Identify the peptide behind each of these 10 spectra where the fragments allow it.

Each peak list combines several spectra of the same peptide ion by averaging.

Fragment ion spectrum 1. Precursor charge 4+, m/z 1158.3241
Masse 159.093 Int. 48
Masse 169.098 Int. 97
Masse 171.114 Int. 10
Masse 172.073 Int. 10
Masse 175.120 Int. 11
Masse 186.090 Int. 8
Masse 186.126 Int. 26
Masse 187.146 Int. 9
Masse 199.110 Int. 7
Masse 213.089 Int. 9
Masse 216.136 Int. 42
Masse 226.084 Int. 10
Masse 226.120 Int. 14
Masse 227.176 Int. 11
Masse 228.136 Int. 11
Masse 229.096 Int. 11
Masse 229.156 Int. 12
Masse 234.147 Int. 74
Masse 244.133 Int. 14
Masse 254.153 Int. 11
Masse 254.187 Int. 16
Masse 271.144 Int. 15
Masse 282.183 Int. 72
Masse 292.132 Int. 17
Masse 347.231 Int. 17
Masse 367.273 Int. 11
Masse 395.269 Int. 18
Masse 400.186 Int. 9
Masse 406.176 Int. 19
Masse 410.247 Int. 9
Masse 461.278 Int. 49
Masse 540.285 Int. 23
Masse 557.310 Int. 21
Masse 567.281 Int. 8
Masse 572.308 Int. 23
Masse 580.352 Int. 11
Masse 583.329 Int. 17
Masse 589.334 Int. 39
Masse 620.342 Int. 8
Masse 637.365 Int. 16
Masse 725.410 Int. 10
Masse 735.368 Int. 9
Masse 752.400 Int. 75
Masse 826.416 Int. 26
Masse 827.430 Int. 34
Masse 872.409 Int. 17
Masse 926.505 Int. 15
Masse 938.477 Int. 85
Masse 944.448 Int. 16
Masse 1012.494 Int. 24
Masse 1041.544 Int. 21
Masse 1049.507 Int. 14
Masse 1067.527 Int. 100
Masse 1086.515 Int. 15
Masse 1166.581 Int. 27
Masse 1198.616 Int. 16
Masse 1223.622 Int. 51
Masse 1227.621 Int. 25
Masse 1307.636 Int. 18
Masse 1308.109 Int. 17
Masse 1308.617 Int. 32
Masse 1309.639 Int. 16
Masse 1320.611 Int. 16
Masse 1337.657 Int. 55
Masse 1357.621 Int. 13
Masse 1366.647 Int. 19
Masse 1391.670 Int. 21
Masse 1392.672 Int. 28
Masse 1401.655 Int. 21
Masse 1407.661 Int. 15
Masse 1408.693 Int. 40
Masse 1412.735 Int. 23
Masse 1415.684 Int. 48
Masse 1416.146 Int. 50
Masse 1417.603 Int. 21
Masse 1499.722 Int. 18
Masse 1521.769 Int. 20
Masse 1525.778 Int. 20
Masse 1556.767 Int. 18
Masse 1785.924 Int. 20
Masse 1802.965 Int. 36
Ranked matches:
#1 KPPFPATSGAWGKPTC[Carbamidomethyl]VN[Deamidated]NVETLC[Carbamidomethyl]N[Deamidated]VPAILANGVEWYQNISK (0.40)
#2 KPPFPATSGAWGKPTC[Carbamidomethyl]VNN[Deamidated]VETLC[Carbamidomethyl]N[Deamidated]VPAILANGVEWYQNISK (0.35)
#3 KPPFPATSGAWGKPTC[Carbamidomethyl]VN[Deamidated]N[Deamidated]VETLC[Carbamidomethyl]NVPAILANGVEWYQNISK (0.15)
These differ only in where the modification sits.
Assigned peaks under the best match:
ion	m/z
immonium W	159.093
internal-PA	169.098
internal-PT-CO	171.114
internal-NG	172.073
internal-AN	186.090
internal-GK	186.126
internal-PT	199.110
y2-H2O	216.136
internal-IL	227.176
internal-NI	228.136
y2	234.147
internal-NGV	271.144
internal-PAI	282.183
internal-YQ	292.132
y3	347.231
internal-PAIL	395.269
internal-NGVE	400.186
internal-YQN	406.176
y4	461.278
y5-NH3	572.308
internal-PAILAN	580.352
y5	589.334
y6-NH3	735.368
y6	752.400
y7	938.477
y8-H2O	1049.507
y8	1067.527
y9	1166.581
y10	1223.622
b23(2+)	1227.621
b24(2+)	1307.636
y11-NH3	1320.611
y11	1337.657
y12-NH3	1391.670
y12-NH3 iso1	1392.672
y12	1408.693
y25-H2O(2+)	1415.684
y13	1521.769
y16-NH3	1785.924
y16	1802.965

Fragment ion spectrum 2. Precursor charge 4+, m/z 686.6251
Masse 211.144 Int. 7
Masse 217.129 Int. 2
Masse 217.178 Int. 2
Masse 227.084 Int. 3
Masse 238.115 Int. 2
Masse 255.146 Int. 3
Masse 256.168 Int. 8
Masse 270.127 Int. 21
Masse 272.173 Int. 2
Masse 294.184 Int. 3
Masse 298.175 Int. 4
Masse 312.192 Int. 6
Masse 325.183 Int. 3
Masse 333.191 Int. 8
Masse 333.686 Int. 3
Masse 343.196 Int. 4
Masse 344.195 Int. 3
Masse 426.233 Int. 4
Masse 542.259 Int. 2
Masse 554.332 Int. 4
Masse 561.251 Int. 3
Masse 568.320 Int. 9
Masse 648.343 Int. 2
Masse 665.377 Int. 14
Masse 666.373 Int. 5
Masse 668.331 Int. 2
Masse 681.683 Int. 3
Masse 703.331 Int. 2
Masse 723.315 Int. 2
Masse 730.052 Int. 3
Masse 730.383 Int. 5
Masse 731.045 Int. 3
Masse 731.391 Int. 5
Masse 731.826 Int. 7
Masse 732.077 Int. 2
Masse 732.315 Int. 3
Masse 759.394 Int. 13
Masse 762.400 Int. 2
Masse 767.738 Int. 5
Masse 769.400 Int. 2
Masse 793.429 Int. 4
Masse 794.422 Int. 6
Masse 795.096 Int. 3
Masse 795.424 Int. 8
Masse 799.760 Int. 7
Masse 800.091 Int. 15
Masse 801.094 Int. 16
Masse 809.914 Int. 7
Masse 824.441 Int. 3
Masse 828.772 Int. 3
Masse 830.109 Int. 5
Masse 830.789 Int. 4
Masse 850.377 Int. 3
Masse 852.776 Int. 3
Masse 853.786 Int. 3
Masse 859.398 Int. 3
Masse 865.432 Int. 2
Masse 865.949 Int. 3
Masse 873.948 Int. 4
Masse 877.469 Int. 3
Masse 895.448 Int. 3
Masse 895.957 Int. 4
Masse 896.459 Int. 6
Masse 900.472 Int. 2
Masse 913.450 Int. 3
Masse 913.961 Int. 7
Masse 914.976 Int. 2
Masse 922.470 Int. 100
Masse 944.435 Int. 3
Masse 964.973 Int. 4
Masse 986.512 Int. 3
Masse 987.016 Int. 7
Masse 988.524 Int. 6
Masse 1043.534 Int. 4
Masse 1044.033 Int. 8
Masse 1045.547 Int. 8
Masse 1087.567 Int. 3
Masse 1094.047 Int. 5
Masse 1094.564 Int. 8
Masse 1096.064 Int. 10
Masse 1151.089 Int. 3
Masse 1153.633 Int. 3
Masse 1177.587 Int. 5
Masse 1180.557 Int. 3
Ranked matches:
#1 LAASPLTNK[Label:2H(4)]PQTPSRPASEQPPAQPR (0.99)
Chemical formula: C118H191[2H]4N37O38
Assigned peaks:
ion	m/z
internal-PL	211.144
y2-NH3	255.146
b3	256.168
y2	272.173
internal-PLT-H2O	294.184
internal-SPL	298.175
internal-PLT	312.192
b4-H2O	325.183
y6(2+)	333.191
b4	343.196
internal-PLTN	426.233
b11-H2O(2+)	554.332
y5	568.320
y6-NH3	648.343
y6	665.377
y6 iso1	666.373
y20(3+)	731.045
y20(3+) iso1	731.391
y14(2+)	759.394
y7	793.429
y22(3+)	801.094
y15(2+)	809.914
y23(3+)	830.109
y24(3+)	853.786
y16-NH3(2+)	865.432
y16(2+)	873.948
y25(3+)	877.469
y17-H2O(2+)	913.450
y17-NH3(2+)	913.961
y8	922.470
y18(2+)	988.524
y19(2+)	1045.547
y20-NH3(2+)	1087.567
y20(2+)	1096.064
y11	1177.587

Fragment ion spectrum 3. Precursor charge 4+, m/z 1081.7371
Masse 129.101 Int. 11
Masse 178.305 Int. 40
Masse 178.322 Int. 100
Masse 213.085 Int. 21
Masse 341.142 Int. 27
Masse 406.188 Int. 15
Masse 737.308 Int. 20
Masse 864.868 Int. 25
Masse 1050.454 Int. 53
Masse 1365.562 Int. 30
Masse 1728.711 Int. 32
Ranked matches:
#1 KMYAEQGGANPDQVLNMTWNYAIPHEPSSEEVAMESN[Deamidated]GK (0.60)
Assigned peaks:
ion	m/z
y1-H2O	129.101
internal-PD	213.085
internal-PDQ	341.142
y4	406.188
y7	737.308
y16(2+)	864.868
b10	1050.454
y13	1365.562
y16	1728.711

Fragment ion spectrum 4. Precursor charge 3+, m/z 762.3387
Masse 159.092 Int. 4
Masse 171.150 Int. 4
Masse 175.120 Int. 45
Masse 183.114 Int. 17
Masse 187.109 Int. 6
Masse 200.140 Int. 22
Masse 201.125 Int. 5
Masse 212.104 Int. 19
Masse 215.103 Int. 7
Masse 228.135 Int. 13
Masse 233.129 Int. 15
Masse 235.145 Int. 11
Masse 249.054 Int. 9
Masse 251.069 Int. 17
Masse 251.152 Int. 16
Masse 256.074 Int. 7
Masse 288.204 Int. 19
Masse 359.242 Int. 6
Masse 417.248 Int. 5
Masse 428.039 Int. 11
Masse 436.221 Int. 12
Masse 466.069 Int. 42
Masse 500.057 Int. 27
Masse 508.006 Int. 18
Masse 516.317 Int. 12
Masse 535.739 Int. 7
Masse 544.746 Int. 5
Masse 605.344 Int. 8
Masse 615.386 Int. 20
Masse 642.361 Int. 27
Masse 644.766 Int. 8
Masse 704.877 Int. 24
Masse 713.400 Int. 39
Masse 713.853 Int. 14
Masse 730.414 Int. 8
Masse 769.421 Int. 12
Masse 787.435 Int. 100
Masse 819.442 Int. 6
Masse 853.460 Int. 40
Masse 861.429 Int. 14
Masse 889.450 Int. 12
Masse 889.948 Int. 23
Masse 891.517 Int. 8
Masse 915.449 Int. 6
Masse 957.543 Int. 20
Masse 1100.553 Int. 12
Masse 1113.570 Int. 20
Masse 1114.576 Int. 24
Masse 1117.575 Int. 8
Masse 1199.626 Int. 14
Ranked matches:
#1 LHVH[Phospho]DENNEC[Carbamidomethyl]GIGDVVEIR (0.99)
Chemical formula: C91H146N29O36PS
Assigned peaks:
ion	m/z
y1	175.120
internal-GIG	228.135
b2	251.152
y2	288.204
y3	417.248
y4	516.317
y5	615.386
y6	730.414
y7-H2O	769.421
y7	787.435
y9	957.543
y10-NH3	1100.553
y10	1117.575

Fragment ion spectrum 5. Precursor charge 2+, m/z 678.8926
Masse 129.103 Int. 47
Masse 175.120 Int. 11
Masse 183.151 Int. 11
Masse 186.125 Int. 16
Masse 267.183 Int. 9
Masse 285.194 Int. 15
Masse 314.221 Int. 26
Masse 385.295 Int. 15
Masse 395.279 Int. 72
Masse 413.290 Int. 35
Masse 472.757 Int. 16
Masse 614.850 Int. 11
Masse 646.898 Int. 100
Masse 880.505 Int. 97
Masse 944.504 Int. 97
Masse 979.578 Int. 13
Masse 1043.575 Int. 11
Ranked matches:
#1 KGKVPM[Oxidation]NIVAQR (0.90)
Chemical formula: C58H105N19O16S
Assigned peaks:
ion	m/z
y1	175.120
b2	186.125
internal-GKV	285.194
b3	314.221
a4	385.295
b4-H2O	395.279
b4	413.290
y8(2+)	472.757
y11(2+)	614.850
parent-CH4SO(2+)	646.898
y8-CH4SO	880.505
y8	944.504
y9-CH4SO	979.578
y9	1043.575

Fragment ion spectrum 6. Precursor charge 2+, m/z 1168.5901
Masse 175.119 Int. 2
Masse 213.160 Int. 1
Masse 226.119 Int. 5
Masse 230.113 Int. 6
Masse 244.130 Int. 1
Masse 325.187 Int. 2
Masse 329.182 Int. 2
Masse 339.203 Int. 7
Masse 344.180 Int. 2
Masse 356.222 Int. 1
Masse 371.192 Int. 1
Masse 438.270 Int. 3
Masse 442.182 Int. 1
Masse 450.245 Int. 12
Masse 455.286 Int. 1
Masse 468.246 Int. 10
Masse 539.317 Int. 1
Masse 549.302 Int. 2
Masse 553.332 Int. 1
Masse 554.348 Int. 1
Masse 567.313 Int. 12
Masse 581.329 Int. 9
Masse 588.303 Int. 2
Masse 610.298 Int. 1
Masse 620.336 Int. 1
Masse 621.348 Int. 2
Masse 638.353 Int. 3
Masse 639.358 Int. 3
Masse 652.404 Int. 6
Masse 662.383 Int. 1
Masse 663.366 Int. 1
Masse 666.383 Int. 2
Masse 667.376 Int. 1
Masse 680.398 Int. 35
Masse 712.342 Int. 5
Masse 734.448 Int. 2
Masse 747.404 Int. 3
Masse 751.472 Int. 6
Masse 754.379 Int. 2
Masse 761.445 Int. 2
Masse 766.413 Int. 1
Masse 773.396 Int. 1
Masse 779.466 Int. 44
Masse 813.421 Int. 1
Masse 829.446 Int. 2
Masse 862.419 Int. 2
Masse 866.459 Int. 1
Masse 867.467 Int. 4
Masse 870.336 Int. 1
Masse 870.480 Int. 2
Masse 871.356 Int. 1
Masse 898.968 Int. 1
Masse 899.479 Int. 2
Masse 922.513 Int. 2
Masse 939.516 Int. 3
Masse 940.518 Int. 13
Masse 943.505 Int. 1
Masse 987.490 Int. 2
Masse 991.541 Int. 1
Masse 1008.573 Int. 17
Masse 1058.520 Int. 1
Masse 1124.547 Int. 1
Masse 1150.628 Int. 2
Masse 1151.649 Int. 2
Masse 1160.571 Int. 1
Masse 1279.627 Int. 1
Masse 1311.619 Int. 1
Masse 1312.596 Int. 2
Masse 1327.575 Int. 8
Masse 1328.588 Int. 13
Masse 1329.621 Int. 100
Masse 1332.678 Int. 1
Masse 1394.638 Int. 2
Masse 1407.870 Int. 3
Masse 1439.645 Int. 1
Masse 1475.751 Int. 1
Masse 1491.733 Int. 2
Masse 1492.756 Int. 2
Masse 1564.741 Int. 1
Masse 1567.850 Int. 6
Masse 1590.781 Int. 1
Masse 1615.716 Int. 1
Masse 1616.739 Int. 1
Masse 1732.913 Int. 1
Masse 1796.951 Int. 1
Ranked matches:
#1 KIDSDTLGLNGFNVN[Deamidated]GSGTIANK (0.50)
Assigned peaks:
ion	m/z
y2-NH3	244.130
b3-H2O	339.203
y8	747.404
b7	773.396
y9	862.419
b9	943.505
y11-NH3	1058.520
y13	1279.627

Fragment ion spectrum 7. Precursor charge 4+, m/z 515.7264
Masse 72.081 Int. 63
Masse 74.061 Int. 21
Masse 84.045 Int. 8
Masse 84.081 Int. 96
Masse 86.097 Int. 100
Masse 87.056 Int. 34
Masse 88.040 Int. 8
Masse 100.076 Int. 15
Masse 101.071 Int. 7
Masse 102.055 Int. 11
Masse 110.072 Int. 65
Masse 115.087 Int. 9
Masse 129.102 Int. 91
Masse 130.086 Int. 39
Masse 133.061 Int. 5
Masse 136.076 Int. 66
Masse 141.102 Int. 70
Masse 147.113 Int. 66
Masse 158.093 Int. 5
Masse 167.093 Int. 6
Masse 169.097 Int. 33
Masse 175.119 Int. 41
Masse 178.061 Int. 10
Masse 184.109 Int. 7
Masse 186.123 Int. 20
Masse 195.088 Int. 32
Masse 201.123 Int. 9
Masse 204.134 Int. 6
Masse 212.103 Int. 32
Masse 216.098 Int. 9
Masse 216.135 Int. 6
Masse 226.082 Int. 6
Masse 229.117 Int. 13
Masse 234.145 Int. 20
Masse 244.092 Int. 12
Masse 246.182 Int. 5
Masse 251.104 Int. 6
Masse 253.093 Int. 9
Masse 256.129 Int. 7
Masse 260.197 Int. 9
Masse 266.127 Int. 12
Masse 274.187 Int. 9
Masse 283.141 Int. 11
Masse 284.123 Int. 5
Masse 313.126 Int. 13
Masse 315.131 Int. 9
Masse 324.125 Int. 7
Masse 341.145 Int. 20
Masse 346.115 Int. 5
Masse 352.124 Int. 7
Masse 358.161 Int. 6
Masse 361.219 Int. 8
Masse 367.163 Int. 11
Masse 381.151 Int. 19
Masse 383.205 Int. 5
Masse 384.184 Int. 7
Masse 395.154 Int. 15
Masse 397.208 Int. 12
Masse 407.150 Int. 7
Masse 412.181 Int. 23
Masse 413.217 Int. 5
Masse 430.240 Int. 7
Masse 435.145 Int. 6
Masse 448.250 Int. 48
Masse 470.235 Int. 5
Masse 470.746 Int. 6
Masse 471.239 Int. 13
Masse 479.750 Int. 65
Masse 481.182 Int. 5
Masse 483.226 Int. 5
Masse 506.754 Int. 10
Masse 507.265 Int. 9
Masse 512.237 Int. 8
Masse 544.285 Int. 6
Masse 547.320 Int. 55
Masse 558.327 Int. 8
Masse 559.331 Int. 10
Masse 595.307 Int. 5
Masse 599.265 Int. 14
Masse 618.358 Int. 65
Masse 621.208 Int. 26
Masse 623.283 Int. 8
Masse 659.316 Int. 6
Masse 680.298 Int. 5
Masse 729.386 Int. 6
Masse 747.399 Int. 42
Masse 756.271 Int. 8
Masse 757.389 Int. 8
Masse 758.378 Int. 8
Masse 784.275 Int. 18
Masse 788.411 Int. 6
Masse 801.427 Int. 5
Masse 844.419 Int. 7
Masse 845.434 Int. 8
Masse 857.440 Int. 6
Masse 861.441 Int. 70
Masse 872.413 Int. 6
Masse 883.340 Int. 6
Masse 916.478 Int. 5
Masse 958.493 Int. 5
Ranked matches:
#1 KGNTSLYDHNDN[Deamidated]TSDYSK (0.50)
#2 KGNTSLYDHN[Deamidated]DNTSDYSK (0.35)
#3 KGN[Deamidated]TSLYDHNDNTSDYSK (0.10)
These differ only in where the modification sits.
Assigned peaks under the best match:
ion	m/z
y1(2+)	74.061
immonium K-NH3	84.081
immonium L/I	86.097
immonium N	87.056
immonium D	88.040
immonium H	110.072
y1-H2O	129.102
y1-NH3	130.086
immonium Y	136.076
y1	147.113
b2-NH3	169.097
b2	186.123
y2-H2O	216.135
y2	234.145
b3-NH3	283.141
b4-H2O	383.205
b4-NH3	384.184
y3	397.208
b5-H2O	470.235
y4	512.237
y5	599.265
b11(2+)	623.283

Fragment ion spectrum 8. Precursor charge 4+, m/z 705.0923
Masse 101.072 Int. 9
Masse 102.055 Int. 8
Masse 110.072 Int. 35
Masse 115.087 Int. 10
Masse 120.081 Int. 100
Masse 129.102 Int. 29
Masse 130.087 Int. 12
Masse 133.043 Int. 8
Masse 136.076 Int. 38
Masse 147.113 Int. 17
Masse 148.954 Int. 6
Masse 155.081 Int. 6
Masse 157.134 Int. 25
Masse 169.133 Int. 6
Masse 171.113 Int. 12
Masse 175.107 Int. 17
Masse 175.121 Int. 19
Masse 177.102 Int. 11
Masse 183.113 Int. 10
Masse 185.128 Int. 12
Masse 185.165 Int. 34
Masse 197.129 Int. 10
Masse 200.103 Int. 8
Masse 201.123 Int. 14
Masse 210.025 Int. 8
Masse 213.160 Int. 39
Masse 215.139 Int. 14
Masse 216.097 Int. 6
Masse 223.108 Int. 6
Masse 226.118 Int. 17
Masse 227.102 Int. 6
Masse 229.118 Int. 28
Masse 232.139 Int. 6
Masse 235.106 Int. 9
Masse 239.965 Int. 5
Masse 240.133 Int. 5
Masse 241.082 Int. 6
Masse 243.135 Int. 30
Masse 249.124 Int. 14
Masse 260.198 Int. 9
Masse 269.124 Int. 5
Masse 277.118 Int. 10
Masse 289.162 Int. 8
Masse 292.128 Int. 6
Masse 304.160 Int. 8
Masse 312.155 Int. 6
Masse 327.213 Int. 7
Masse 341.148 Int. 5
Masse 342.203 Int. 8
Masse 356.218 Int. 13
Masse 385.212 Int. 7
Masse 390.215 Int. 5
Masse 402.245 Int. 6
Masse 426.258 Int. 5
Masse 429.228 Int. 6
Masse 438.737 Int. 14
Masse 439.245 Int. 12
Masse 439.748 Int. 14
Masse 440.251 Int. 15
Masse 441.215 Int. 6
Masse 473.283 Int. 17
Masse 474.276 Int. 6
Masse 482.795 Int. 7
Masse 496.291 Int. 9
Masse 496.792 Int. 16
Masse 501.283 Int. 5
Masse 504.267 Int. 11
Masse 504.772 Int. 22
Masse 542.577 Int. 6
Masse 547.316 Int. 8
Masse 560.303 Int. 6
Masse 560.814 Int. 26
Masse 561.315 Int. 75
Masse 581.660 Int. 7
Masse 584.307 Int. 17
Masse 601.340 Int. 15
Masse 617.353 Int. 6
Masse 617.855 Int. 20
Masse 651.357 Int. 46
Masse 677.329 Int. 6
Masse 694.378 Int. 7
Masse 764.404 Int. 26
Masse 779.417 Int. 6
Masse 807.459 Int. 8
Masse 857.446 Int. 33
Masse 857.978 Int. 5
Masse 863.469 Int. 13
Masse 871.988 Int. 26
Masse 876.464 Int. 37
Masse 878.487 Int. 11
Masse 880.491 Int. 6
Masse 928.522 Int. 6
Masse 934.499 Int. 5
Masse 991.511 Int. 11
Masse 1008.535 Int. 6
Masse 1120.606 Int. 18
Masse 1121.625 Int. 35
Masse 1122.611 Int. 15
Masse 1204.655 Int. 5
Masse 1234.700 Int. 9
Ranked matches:
#1 LAC[Carbamidomethyl]GEEVKAEAANGN[Deamidated]GPVDAVYQAINR (0.45)
#2 LAC[Carbamidomethyl]GEEVKAEAAN[Deamidated]GNGPVDAVYQAINR (0.45)
These differ only in where the modification sits.
Assigned peaks under the best match:
ion	m/z
immonium Q	101.072
immonium E	102.055
immonium C(cam)	133.043
immonium Y	136.076
a2	157.134
y1	175.121
b2	185.128
y2	289.162
y3	402.245
y4	473.283
y5	601.340
y6	764.404
y7	863.469

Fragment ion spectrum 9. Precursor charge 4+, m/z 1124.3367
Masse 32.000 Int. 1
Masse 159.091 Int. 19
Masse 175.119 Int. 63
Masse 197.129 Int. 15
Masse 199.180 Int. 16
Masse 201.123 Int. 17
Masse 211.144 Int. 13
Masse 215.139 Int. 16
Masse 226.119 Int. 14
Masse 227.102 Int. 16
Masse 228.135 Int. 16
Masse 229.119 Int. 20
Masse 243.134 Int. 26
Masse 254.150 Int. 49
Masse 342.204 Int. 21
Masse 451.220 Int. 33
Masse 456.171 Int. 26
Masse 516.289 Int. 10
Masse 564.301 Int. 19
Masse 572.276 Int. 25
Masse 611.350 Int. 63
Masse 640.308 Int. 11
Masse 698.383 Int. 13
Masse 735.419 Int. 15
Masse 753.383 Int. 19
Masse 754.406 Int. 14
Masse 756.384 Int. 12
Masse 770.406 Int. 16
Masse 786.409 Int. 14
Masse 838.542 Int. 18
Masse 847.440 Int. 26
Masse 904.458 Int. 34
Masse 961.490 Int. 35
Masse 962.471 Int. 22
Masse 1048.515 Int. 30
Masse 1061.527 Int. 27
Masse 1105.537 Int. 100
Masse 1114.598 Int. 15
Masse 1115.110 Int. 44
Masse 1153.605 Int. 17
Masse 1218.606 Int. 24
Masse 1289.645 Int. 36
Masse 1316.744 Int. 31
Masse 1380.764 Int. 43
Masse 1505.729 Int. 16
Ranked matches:
#1 KLEALLAVADETASLIITGN[Deamidated]GDVVQPEN[Deamidated]DLIAIGSGGPYAQAAAR (0.90)
Chemical formula: C196H321N51O69
Assigned peaks:
ion	m/z
y1	175.119
internal-DLI	342.204
y5	516.289
b14-NH3(2+)	698.383
b15-H2O(2+)	754.406
b8	838.542
y8	847.440
y9	904.458
y10	961.490
y11	1048.515
y12	1105.537
y13	1218.606
y14	1289.645

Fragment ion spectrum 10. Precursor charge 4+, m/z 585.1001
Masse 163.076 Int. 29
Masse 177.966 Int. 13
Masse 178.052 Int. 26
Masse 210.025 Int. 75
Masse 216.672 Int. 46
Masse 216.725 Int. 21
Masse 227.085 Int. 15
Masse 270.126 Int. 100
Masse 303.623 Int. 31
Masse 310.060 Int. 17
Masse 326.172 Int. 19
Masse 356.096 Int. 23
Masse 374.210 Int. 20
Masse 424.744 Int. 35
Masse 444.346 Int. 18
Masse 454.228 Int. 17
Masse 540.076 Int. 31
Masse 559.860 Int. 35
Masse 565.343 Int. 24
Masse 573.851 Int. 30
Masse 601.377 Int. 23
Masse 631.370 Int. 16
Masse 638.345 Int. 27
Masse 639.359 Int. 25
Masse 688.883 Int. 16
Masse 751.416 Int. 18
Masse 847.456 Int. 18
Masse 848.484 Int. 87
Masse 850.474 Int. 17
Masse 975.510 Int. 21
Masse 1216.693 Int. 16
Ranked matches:
#1 K[Label:2H(4)]VLVNDK[Label:2H(4)]GGNLMVLPLDQMLK[Label:2H(4)] (0.90)
Chemical formula: C103H169[2H]12N27O29S2
Assigned peaks:
ion	m/z
internal-PLD	326.172
y7(2+)	424.744
b4	444.346
internal-PLDQ	454.228
b11-NH3(2+)	565.343
b11(2+)	573.851
y5	638.345
b12(2+)	639.359
y6	751.416
y7	848.484

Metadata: The biological source of the sample is Escherichia coli. The fragmentation method was HCD.